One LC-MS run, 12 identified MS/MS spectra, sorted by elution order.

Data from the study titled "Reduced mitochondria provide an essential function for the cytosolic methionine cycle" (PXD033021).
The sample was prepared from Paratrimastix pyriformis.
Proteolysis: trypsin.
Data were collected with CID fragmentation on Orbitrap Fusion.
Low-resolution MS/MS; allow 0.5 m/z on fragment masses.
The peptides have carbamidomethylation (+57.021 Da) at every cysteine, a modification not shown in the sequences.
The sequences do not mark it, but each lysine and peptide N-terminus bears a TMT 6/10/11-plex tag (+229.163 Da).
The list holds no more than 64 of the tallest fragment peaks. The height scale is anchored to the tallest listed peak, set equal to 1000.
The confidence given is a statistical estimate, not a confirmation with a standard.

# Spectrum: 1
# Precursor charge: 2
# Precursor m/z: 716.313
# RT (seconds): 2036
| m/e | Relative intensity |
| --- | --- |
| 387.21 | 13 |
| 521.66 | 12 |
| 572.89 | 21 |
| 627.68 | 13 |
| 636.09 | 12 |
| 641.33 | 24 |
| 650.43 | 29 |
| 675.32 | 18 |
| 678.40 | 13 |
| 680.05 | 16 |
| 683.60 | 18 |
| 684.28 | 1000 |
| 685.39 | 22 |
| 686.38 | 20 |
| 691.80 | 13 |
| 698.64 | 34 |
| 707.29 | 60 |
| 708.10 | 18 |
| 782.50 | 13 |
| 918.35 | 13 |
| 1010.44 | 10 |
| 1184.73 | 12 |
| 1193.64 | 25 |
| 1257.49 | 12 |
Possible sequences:
* QYEM[Oxidation]GQCDR 90%
Formula: C54[13C]4H91N16[15N]O21S2 | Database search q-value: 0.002 | Organism: Paratrimastix pyriformis | Observed mass: 1430.611 Da
Matched peaks: b3 = 650.43, precursor-H2O++ = 707.29

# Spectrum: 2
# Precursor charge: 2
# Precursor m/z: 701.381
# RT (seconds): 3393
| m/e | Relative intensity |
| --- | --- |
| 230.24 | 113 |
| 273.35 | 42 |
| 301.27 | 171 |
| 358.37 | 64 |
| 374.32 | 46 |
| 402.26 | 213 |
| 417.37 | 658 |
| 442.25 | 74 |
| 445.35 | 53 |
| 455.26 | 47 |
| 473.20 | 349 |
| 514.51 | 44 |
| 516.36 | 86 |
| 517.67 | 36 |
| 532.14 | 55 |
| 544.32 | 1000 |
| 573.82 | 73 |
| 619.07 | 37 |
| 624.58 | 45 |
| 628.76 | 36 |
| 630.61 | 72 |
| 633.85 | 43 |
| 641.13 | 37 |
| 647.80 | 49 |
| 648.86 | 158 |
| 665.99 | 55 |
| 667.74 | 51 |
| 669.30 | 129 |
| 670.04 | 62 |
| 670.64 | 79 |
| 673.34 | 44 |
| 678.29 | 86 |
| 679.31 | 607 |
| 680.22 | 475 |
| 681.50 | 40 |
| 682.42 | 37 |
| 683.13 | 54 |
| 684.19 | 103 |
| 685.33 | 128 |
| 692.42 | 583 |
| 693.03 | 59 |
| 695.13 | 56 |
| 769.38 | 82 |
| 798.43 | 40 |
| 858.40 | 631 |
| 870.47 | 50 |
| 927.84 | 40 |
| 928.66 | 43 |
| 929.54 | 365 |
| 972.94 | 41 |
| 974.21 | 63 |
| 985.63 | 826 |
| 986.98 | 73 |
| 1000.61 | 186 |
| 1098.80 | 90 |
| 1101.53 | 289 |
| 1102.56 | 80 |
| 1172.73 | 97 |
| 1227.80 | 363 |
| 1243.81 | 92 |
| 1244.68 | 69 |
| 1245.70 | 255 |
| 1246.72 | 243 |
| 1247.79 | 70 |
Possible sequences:
* ATAAPQTDLER 99%
Formula: C56[13C]4H101N16[15N]O21 | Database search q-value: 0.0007 | Organism: Paratrimastix pyriformis | Observed mass: 1400.747 Da
Matched peaks: y3 = 417.37, y4 = 532.14, y7 = 858.40, y8 = 929.54, y9 = 1000.61, y10 = 1101.53, b1 = 301.27, b2 = 402.26, b3 = 473.20, b4 = 544.32, b6 = 769.38, b7 = 870.47, b8 = 985.63, b9 = 1098.80, b10 = 1227.80, b3-H2O = 455.26, a1 = 273.35, a2 = 374.32, a3 = 445.35, a4 = 516.36, precursor-H2O++ = 692.42, y10 isotope = 1102.56

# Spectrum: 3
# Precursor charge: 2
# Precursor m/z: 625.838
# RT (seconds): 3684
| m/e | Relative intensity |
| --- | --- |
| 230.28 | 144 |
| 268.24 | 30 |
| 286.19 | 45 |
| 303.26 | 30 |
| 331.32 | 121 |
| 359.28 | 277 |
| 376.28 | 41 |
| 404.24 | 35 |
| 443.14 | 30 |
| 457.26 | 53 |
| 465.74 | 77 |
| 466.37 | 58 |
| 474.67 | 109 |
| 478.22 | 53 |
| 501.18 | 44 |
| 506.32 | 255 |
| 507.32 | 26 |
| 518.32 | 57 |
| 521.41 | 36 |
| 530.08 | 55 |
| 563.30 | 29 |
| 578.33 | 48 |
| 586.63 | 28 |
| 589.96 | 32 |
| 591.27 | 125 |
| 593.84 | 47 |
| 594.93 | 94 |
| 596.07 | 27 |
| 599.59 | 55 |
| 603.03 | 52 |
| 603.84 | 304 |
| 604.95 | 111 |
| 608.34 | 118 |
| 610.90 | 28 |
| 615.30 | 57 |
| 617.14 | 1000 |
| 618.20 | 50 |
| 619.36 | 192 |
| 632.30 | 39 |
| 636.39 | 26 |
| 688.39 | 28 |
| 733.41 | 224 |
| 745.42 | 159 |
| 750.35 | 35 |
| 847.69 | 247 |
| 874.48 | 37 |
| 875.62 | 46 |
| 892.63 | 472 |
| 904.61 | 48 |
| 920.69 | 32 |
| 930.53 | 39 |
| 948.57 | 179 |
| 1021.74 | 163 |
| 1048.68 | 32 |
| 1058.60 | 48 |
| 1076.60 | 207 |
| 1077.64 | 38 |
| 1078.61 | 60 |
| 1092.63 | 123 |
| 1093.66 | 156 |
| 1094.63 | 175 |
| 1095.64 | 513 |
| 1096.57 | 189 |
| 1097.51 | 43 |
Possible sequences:
* EFLNNTQR 99%
Formula: C51[13C]4H88N15[15N]O17 | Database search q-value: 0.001 | Organism: Paratrimastix pyriformis | Observed mass: 1249.661 Da
Matched peaks: y2 = 303.26, y3 = 404.24, y4 = 518.32, y5 = 632.30, y6 = 745.42, y7 = 892.63, b1 = 359.28, b2 = 506.32, b3 = 619.36, b4 = 733.41, b6 = 948.57, b7 = 1076.60, y2-NH3 = 286.19, y4-NH3 = 501.18, y5-NH3 = 615.30, y7-H2O = 874.48, b6-H2O = 930.53, b7-H2O = 1058.60, a1 = 331.32, a3 = 591.27, precursor-H2O++ = 617.14, b2 isotope = 507.32, b7 isotope = 1077.64

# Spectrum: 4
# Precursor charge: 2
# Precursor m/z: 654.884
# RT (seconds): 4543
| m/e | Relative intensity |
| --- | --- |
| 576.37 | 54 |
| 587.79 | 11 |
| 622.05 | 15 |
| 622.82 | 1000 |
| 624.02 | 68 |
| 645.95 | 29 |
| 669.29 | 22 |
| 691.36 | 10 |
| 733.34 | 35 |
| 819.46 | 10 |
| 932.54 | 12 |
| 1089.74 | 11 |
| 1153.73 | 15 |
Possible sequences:
* M[Oxidation]LQDLSK 90%
Formula: C51[13C]8H103N11[15N]2O17S | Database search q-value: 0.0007 | Organism: Paratrimastix pyriformis | Observed mass: 1307.753 Da
Matched peaks: y3 = 576.37, b4 = 733.34, precursor-H2O++ = 645.95

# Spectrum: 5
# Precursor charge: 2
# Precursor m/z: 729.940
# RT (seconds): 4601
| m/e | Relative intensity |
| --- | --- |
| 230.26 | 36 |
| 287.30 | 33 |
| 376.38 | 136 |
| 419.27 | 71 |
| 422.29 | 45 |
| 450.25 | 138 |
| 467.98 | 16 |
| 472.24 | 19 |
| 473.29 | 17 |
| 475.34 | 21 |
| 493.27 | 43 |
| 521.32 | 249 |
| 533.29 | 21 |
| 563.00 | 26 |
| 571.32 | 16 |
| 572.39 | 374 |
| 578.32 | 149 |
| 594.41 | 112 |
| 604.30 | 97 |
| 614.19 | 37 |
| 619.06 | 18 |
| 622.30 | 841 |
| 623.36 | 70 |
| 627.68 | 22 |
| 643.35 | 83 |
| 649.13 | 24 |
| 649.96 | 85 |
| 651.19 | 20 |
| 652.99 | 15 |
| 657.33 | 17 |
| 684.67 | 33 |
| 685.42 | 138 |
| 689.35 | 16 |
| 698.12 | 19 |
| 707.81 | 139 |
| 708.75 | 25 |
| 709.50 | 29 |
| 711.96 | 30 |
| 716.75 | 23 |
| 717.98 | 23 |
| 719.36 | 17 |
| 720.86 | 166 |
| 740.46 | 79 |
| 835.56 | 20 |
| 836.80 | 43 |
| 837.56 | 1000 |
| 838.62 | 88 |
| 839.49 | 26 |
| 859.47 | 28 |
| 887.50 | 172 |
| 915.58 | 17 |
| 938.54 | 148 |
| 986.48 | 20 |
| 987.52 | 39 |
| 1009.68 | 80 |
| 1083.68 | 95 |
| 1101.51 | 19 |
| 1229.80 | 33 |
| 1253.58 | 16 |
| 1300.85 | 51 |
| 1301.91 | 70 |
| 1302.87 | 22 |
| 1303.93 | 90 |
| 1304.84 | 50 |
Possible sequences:
* GYATPPAPVK 99%
Formula: C63[13C]8H113N13[15N]2O17 | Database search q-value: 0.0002 | Organism: Paratrimastix pyriformis | Observed mass: 1457.865 Da
Matched peaks: y1 = 376.38, y2 = 475.34, y3 = 572.39, y4 = 643.35, y5 = 740.46, y6 = 837.56, y6++ = 419.27, y7 = 938.54, y8 = 1009.68, b1 = 287.30, b2 = 450.25, b3 = 521.32, b4 = 622.30, b5 = 719.36, b7 = 887.50, b9 = 1083.68, b4-H2O = 604.30, a2 = 422.29, a3 = 493.27, a4 = 594.41, a7 = 859.47, y9-H2O++ or y9-NH3++ = 578.32, precursor-H2O++ = 720.86, b4 isotope = 623.36, y6 isotope = 838.62

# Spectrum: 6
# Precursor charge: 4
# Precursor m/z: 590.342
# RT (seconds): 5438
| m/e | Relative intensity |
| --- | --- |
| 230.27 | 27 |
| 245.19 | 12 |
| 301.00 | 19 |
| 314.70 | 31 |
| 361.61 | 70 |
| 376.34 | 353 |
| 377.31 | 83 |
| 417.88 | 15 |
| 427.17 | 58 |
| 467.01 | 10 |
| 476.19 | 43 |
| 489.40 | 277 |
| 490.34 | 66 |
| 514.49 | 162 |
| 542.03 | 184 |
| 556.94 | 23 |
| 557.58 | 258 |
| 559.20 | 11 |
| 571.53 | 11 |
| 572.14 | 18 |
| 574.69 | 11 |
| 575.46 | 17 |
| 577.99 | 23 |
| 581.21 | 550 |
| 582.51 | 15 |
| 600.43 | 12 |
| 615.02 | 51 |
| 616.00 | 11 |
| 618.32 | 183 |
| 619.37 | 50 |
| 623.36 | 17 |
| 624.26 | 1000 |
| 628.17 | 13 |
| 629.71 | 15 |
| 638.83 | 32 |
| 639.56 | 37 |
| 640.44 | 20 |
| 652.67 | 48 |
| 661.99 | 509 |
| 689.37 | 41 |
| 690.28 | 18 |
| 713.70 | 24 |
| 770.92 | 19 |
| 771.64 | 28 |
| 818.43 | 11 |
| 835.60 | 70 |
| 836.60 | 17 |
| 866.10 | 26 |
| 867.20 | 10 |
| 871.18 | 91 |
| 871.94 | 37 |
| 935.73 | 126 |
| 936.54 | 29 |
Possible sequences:
* FHNPKPVFDEAELK 99%
Formula: C102[13C]12H175N22[15N]3O28 | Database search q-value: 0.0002 | Organism: Paratrimastix pyriformis | Observed mass: 2357.339 Da
Matched peaks: y1 = 376.34, y2 = 489.40, y3 = 618.32, y4 = 689.37, y9++ = 638.83, y11++ = 866.10, b3++ = 314.70, b5++ = 542.03, b8++ = 713.70, b10++ = 835.60, b10+++ = 557.58, b11++ = 871.18, b11+++ = 581.21, b12++ = 935.73, b12+++ = 624.26, b13+++ = 661.99, b2 or b9+++ = 514.49, y2 isotope = 490.34, y3 isotope = 619.37, y4 isotope = 690.28

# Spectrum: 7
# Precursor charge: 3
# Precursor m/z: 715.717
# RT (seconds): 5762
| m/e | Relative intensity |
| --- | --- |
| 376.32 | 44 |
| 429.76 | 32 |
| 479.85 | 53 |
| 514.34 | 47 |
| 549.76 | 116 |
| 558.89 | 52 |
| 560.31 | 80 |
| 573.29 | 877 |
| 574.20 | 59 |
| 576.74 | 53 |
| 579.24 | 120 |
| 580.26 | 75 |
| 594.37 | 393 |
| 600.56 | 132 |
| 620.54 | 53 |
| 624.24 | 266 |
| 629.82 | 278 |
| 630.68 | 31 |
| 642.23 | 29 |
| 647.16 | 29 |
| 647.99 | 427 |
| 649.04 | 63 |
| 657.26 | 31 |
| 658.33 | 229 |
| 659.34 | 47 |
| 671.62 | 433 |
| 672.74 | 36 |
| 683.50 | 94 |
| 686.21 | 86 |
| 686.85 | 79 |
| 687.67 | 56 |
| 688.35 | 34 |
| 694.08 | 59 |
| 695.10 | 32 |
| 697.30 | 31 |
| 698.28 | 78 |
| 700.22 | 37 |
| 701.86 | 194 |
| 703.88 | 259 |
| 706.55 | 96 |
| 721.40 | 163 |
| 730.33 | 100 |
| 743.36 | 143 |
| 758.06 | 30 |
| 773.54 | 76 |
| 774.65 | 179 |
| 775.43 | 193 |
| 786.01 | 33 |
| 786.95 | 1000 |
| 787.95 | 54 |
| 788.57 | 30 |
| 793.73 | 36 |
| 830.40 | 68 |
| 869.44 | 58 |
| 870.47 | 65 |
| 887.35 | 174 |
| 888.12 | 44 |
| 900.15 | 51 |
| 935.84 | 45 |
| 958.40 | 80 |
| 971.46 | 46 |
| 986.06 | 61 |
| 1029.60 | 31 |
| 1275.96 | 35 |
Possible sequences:
* TTGAVAEVSAAAGSGIPEATR 99%
Formula: C87[13C]4H154N25[15N]O33 | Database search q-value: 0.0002 | Organism: Paratrimastix pyriformis | Observed mass: 2144.129 Da
Matched peaks: y5 = 573.29, y6 = 686.21, y7 = 743.36, y8 = 830.40, y9 = 887.35, y11 = 1029.60, b4 = 560.31, b10++ = 558.89, b12++ = 629.82, b13++ = 658.33, b14++ = 701.86, b16++ = 786.95, b20++ = 986.06, y9-H2O = 869.44, b10-H2O++ = 549.76, b15-H2O++ = 721.40, y13++ or b11++ = 594.37, b6 or b15++ = 730.33, y5 isotope = 574.20

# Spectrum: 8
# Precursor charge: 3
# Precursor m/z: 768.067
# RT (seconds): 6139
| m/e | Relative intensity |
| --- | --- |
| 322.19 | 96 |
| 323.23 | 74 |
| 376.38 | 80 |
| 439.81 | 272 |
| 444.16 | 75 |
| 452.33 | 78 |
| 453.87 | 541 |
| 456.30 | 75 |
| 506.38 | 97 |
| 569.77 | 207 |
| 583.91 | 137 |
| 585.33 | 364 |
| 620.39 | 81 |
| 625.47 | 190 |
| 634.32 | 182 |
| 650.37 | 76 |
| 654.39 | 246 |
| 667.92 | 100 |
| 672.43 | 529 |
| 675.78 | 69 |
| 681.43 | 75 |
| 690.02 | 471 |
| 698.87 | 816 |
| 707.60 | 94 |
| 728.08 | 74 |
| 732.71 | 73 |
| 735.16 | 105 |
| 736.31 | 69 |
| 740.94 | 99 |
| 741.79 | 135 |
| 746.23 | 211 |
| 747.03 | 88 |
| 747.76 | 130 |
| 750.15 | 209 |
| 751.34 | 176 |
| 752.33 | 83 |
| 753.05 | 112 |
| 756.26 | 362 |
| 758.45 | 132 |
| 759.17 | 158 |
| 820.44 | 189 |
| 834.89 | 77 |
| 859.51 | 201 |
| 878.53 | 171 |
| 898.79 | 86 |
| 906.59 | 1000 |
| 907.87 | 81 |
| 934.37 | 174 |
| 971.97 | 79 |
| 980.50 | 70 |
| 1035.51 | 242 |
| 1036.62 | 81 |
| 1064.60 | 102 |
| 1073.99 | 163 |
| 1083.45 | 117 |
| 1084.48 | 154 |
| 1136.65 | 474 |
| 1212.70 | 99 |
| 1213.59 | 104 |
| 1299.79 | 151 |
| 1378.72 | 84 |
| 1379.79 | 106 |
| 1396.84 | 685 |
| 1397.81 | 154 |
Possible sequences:
* IIESPHPYTTNWQTMVR 99%
Formula: C101[13C]4H161N26[15N]O29S | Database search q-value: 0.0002 | Organism: Paratrimastix pyriformis | Observed mass: 2301.179 Da
Matched peaks: y4 = 506.38, y5 = 634.32, y6 = 820.44, y7 = 934.37, y8 = 1035.51, y9 = 1136.65, y10 = 1299.79, y10++ = 650.37, y11 = 1396.84, y11++ = 698.87, y14++ = 859.51, y16++ = 980.50, b2 = 456.30, b3 = 585.33, b4 = 672.43, b6 = 906.59, b6++ = 453.87, b8++ = 583.91, b11++ = 741.79, b12++ = 834.89, b13++ = 898.79, b16++ = 1064.60, y11-H2O++ = 690.02, y12-H2O++ = 758.45, b9-H2O++ = 625.47, b10-H2O++ = 675.78, a6 = 878.53, b4-H2O or y16+++ = 654.39, y8 isotope = 1036.62, y11 isotope = 1397.81

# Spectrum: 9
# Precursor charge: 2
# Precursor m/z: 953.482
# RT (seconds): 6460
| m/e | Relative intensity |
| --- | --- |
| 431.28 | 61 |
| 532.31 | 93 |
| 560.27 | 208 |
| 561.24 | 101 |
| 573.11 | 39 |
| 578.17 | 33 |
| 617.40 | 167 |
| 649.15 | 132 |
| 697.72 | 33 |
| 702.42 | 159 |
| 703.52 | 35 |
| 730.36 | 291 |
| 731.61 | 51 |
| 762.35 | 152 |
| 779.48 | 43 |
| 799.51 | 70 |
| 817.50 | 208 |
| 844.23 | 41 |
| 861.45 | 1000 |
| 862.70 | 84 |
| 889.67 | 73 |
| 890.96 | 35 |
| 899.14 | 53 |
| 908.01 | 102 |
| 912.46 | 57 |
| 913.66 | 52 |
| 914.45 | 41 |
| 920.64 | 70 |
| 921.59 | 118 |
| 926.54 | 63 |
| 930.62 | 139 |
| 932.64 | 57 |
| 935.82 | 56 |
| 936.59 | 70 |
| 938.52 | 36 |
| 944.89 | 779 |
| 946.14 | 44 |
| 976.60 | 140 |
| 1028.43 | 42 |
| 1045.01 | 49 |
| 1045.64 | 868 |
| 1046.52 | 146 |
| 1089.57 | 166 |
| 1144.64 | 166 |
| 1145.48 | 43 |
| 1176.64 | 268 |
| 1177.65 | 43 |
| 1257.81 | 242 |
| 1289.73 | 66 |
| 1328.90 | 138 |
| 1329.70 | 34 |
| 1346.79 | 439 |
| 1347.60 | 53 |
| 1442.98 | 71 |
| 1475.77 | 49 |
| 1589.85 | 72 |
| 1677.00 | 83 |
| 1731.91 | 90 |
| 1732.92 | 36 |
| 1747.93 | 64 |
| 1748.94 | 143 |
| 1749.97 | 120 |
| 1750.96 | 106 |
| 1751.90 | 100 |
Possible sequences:
* SNEGLSLDVLANCER 99%
Formula: C75[13C]4H133N22[15N]O29S | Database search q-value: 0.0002 | Organism: Paratrimastix pyriformis | Observed mass: 1904.949 Da
Matched peaks: y4 = 578.17, y5 = 649.15, y6 = 762.35, y7 = 861.45, y8 = 976.60, y9 = 1089.57, y10 = 1176.64, y11 = 1289.73, y12 = 1346.79, y13 = 1475.77, y14 = 1589.85, b2 = 431.28, b4 = 617.40, b5 = 730.36, b6 = 817.50, b7 = 930.62, b8 = 1045.64, b9 = 1144.64, b10 = 1257.81, b11 = 1328.90, b12 = 1442.98, b14 = 1731.91, b6-H2O = 799.51, b7-H2O = 912.46, a3 = 532.31, a5 = 702.42, b3 or y4-H2O = 560.27, precursor-H2O++ = 944.89, b8 isotope = 1046.52, b9 isotope = 1145.48, y10 isotope = 1177.65, y12 isotope = 1347.60, b14 isotope = 1732.92

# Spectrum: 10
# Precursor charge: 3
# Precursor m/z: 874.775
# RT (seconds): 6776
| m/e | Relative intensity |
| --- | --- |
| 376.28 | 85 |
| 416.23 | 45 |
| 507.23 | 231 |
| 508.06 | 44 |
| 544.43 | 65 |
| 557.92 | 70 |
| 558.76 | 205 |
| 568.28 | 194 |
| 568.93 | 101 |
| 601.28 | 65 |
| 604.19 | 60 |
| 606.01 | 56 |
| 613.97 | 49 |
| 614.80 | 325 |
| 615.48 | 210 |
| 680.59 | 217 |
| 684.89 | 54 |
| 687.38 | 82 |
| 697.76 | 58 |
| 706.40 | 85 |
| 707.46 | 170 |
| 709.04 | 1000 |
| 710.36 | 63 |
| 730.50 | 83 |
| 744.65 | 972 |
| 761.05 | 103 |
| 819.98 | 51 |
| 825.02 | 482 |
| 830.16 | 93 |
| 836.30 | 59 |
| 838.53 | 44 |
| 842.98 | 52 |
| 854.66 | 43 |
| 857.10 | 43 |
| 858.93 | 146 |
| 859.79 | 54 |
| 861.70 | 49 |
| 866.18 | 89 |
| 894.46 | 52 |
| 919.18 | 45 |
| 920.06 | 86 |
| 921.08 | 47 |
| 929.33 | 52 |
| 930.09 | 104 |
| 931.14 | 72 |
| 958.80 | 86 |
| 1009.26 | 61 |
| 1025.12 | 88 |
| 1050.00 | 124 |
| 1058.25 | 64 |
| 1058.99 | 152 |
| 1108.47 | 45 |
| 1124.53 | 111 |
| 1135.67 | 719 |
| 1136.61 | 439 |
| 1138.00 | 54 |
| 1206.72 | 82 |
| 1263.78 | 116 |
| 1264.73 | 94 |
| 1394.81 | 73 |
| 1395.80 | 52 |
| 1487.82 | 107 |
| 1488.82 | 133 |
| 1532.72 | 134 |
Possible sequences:
* QHYGDVWLMGAPSDETVMK 99%
Formula: C111[13C]8H182N26[15N]2O34S2 | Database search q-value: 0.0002 | Organism: Paratrimastix pyriformis | Observed mass: 2621.303 Da
Matched peaks: y1 = 376.28, y2 = 507.23, y4 = 707.46, y8 = 1135.67, y8++ = 568.28, y9 = 1206.72, y9++ = 604.19, y10 = 1263.78, y11 = 1394.81, y11++ = 697.76, b6 = 929.33, b7++ = 558.76, b8++ = 614.80, b9++ = 680.59, b10++ = 709.04, b11 = 1487.82, b11++ = 744.65, b15++ = 958.80, b16++ = 1009.26, b17++ = 1058.99, y13-H2O++ = 838.53, a4 = 687.38, b17-NH3++ or b17-H2O++ = 1050.00, y2 isotope = 508.06, y8 isotope = 1136.61, y10 isotope = 1264.73, y11 isotope = 1395.80

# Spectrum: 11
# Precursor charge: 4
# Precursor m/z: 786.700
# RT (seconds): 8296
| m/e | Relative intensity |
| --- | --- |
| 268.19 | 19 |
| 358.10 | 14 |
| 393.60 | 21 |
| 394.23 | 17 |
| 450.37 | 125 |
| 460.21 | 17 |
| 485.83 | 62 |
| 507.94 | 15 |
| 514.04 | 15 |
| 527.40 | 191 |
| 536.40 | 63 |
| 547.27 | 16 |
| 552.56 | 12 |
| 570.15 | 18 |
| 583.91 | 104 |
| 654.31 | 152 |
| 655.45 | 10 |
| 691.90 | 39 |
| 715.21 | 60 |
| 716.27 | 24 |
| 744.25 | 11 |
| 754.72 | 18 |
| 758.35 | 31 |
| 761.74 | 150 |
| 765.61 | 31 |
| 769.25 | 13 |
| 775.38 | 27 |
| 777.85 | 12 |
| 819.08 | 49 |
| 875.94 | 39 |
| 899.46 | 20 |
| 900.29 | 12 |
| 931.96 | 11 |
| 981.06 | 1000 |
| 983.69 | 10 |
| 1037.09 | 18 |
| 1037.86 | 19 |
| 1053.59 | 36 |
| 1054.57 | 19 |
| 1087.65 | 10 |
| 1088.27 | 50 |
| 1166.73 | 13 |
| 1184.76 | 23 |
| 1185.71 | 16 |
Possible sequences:
* DDSPAALATLPLLDPAHIPARPPIVPTR 90%
Formula: C140[13C]4H236N37[15N]O40 | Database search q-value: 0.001 | Organism: Paratrimastix pyriformis | Observed mass: 3142.771 Da
Matched peaks: y14++ = 761.74, y15++ = 819.08, y16++ = 875.94, y18++ = 981.06, y18+++ = 654.31, y19+++ = 691.90, b5 = 715.21, b7++ = 450.37, b8++ = 485.83, b9++ = 536.40, b10 = 1184.76, b9-H2O = 1053.59, b9-H2O++ = 527.40, a6 = 758.35, y16+++ or b10-H2O++ = 583.91, b5 isotope = 716.27, b9-H2O isotope = 1054.57, b10 isotope = 1185.71

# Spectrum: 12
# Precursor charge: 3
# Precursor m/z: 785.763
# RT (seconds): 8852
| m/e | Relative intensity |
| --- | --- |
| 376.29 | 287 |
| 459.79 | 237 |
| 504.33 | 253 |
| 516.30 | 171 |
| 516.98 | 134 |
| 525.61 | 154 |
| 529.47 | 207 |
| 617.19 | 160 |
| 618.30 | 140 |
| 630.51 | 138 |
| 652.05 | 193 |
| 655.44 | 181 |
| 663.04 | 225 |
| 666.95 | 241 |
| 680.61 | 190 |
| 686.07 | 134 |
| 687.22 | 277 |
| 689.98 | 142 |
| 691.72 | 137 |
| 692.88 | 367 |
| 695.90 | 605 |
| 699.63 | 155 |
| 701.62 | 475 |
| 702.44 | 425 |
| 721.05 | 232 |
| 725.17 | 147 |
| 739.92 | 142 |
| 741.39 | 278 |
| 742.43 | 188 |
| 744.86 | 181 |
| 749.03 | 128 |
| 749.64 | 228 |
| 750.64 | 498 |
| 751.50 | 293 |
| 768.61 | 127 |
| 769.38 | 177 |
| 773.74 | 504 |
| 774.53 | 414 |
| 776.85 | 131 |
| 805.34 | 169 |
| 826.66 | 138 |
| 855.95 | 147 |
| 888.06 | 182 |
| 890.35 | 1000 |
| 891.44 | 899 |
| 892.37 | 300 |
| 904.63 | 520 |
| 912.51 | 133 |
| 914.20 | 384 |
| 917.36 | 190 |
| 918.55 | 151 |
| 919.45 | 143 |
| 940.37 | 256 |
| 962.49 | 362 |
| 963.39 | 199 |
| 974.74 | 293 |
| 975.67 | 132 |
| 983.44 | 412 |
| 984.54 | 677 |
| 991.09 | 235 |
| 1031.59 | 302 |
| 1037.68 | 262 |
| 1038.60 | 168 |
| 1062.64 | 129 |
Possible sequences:
* DSIIFLIDCSPTM[Oxidation]LQK 90%
Formula: C99[13C]8H177N21[15N]2O31S2 | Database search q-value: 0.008 | Organism: Paratrimastix pyriformis | Observed mass: 2354.267 Da
Matched peaks: y1 = 376.29, y2 = 504.33, y6 = 962.49, y9++ = 663.04, b5 = 805.34, b7 = 1031.59, y6 isotope = 963.39